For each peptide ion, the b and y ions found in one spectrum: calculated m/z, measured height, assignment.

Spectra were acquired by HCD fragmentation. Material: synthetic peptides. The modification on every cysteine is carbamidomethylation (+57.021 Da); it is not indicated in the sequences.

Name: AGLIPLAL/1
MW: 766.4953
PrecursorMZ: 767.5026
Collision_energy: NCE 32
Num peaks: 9
203.139 8 y_2
242.150 42 b_3
316.223 6 y_3
355.234 7 b_4
413.276 100 y_4
452.287 8 b_5
526.360 3 y_5
565.371 3 b_6
636.408 5 b_7

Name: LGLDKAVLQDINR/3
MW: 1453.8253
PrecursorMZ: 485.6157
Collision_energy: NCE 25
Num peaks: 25
171.113 10 b_2
175.119 2 y_1
284.197 2 b_3
289.162 7 y_2
323.169 4 y_5^2
349.216 2 b_7^2
379.711 5 y_6^2
399.224 3 b_4
402.246 11 y_3
405.758 3 b_8^2
469.787 3 b_9^2
517.273 36 y_4
527.319 5 b_5
528.812 8 y_9^2
586.325 14 y_10^2
598.356 5 b_6
642.867 28 y_11^2
645.331 32 y_5
671.378 100 y_12^2
697.424 27 b_7
758.416 12 y_6
810.508 10 b_8
857.484 6 y_7
928.521 6 y_8
1053.594 1 b_10

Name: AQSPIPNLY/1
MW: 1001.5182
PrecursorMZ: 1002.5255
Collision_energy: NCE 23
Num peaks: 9
287.135 2 b_3
384.188 1 b_4
497.272 13 b_5
506.261 100 y_4
594.325 1 b_6
708.367 6 b_7
716.398 31 y_6
803.430 19 y_7
821.452 20 b_8

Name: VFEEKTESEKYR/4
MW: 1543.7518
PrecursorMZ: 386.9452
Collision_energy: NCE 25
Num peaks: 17
175.119 1 y_1
233.642 1 y_3^2
247.144 2 b_2
338.182 4 y_2
341.680 5 y_5^2
390.531 1 y_9^3
433.546 4 y_10^3
456.725 6 y_7^2
466.277 4 y_3
482.568 100 y_11^3
520.772 6 y_8^2
585.293 19 y_9^2
595.320 1 y_4
649.815 10 y_10^2
682.352 3 y_5
811.394 1 y_6
912.442 2 y_7

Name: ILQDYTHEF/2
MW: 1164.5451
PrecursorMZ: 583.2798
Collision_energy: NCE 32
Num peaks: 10
166.086 30 y_1
227.175 62 b_2
348.653 7 y_5^2
355.234 7 b_3
432.188 100 y_3
533.235 43 y_4
696.299 42 y_5
811.326 95 y_6
939.384 84 y_7
1052.468 58 y_8

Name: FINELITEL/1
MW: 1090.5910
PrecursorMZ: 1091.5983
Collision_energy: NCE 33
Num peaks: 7
261.160 27 b_2
362.192 4 y_3
375.203 44 b_3
504.245 100 b_4
617.329 30 b_5
730.413 3 b_6
831.461 2 b_7

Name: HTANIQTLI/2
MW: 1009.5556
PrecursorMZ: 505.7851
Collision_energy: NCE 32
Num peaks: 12
132.102 25 y_1
239.114 22 b_2
245.186 27 y_2
269.143 18 b_5^2
310.151 5 b_3
333.172 19 b_6^2
383.696 34 b_7^2
424.194 87 b_4
537.278 100 b_5
665.337 60 b_6
766.384 67 b_7
879.468 13 b_8

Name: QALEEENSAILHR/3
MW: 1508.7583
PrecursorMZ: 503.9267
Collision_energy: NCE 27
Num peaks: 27
156.593 3 y_2^2
175.119 23 y_1
200.103 15 b_2
213.135 9 y_3^2
269.677 16 y_4^2
305.195 15 y_5^2
312.178 41 y_2
313.187 12 b_3
348.711 18 y_6^2
405.733 26 y_7^2
425.262 100 y_3
470.254 27 y_8^2
534.775 76 y_9^2
538.346 89 y_4
571.272 5 b_5
599.297 89 y_10^2
609.383 46 y_5
655.839 51 y_11^2
691.357 15 y_12^2
696.415 32 y_6
700.315 5 b_6
810.458 19 y_7
814.358 4 b_7
901.390 1 b_8
939.501 7 y_8
1068.543 5 y_9
1085.511 1 b_10

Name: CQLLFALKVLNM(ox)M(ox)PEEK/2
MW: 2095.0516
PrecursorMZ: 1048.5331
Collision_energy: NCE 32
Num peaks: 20
276.155 16 y_2
289.096 76 b_2
402.181 100 b_3
502.251 51 y_4
515.265 34 b_4
649.286 6 y_5
662.333 14 b_5
733.370 28 b_6
791.404 4 y_13^2
846.454 13 b_7
904.488 4 y_15^2
910.365 14 y_7
1023.449 18 y_8
1073.618 16 b_9
1122.517 15 y_9
1250.612 15 y_10
1300.745 11 b_11
1363.696 10 y_11
1434.733 11 y_12
1581.802 9 y_13

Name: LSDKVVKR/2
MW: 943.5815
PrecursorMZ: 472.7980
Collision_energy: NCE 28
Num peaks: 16
175.119 49 y_1
201.123 24 b_2
303.214 8 y_2
315.227 21 y_5^2
316.150 7 b_3
372.740 45 y_6^2
402.282 31 y_3
416.256 100 y_7^2
444.245 8 b_4
501.351 46 y_4
543.314 21 b_5
629.446 20 y_5
642.382 13 b_6
744.473 33 y_6
770.477 5 b_7
831.505 24 y_7

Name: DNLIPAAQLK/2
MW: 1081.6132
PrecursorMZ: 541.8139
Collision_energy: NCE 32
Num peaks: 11
230.077 78 b_2
260.197 2 y_2
314.195 4 y_6^2
343.161 46 b_3
388.255 3 y_3
456.245 2 b_4
459.293 5 y_4
530.330 3 y_5
627.382 100 y_6
740.466 13 y_7
853.551 3 y_8

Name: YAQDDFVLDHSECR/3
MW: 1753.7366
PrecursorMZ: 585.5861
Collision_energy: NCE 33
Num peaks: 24
175.119 29 y_1
235.108 57 b_2
335.150 20 y_2
344.645 26 y_5^2
363.166 6 b_3
402.159 23 y_6^2
458.701 54 y_7^2
464.192 17 y_3
478.193 9 b_4
508.235 43 y_8^2
551.224 69 y_4
581.769 40 y_9^2
639.283 29 y_10^2
646.283 3 b_11^2
688.283 100 y_5
696.796 63 y_11^2
760.825 31 y_12^2
796.344 46 y_13^2
803.310 80 y_6
916.394 89 y_7
1015.463 29 y_8
1162.531 9 y_9
1277.558 6 y_10
1392.585 6 y_11

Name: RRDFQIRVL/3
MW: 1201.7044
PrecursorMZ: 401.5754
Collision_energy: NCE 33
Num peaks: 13
132.102 22 y_1
157.108 10 b_2^2
214.622 100 b_3^2
231.170 6 y_2
288.156 6 b_4^2
352.185 35 b_5^2
387.271 24 y_3
408.727 18 b_6^2
500.355 37 y_4
575.305 12 b_4
628.414 17 y_5
775.482 40 y_6
890.509 7 y_7

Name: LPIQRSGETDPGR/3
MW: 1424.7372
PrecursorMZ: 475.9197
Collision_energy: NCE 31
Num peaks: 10
175.119 7 y_1
211.144 8 b_2
329.193 100 y_3
444.220 2 y_4
487.736 2 y_9^2
545.268 3 y_5
551.765 31 y_10^2
608.307 39 y_11^2
656.834 37 y_12^2
818.364 2 y_8